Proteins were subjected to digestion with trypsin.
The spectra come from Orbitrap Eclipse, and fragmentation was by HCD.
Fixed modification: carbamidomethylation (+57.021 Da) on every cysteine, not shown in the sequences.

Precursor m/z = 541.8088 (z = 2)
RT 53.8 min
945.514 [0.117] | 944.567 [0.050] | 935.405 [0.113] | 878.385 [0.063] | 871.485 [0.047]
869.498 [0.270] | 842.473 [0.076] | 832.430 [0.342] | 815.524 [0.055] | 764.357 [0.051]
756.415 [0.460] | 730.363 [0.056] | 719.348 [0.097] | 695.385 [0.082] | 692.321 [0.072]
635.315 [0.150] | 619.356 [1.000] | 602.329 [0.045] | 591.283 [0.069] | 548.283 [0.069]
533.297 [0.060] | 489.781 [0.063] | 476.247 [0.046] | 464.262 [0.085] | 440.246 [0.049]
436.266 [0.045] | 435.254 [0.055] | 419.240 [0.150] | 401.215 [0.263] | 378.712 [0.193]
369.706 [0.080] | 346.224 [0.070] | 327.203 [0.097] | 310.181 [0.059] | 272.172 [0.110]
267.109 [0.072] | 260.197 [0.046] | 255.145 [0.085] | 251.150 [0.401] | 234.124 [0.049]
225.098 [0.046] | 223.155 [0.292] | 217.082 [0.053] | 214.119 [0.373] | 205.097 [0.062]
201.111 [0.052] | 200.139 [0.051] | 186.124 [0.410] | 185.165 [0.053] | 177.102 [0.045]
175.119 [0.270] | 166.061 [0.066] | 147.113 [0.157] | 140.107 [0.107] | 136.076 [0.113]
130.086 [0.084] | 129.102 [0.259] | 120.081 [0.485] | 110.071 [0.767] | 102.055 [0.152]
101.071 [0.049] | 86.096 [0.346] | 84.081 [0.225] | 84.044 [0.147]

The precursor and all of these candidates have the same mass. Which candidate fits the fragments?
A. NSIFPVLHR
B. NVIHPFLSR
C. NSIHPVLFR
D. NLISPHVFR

Option B: NVIHPFLSR.

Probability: 99%
Peak assignments: 86.096 imm(L/I) | 110.071 imm(H) | 120.081 imm(F) | 175.119 y1+ | 186.124 a2+ | 214.119 b2+ | 223.155 internal IH-CO | 251.150 internal IH | 310.181 y5++ | 327.203 b3+ | 369.706 y6-H2O++ | 378.712 y6++ | 435.254 y7++ | 436.266 a4+ | 464.262 b4+ | 533.297 p-NH3++ | 602.329 y5-NH3+ | 619.356 y5+ | 756.415 y6+ | 869.498 y7+